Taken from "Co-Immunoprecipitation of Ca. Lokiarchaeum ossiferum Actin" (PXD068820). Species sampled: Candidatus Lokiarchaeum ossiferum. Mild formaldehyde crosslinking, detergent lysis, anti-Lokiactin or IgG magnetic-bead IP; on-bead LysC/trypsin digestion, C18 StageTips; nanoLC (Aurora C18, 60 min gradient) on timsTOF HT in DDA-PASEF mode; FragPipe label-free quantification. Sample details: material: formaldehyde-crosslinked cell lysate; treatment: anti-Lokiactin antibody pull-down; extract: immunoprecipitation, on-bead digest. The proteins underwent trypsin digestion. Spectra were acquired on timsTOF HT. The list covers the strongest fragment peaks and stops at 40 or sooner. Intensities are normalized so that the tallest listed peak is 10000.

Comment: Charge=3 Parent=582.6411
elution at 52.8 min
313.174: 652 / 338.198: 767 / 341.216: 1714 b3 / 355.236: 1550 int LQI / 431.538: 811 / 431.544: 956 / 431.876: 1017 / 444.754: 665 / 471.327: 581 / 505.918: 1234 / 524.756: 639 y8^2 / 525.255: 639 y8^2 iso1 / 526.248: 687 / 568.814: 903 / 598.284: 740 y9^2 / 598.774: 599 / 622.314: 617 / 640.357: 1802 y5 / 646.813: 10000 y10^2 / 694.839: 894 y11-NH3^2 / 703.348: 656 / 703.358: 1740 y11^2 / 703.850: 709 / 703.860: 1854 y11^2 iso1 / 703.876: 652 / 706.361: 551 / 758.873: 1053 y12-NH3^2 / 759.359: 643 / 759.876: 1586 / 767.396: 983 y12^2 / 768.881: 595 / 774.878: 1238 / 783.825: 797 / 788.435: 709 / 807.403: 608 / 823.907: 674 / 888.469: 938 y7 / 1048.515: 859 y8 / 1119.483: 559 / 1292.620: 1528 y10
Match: VLQIPFC[Carbamidomethyl]TFNTIHR
Match confidence: confident, 99%
Modifications: carbamidomethylation on C7
Mass error: -3.9 ppm
Bond coverage: 7 of 13
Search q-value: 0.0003
Protein match: 7,8-dihydro-6-hydroxymethylpterin dimethyltransferase (NEF87_003027, A0ABY6HT98)
Position in protein: 527-540
Species: Candidatus Lokiarchaeum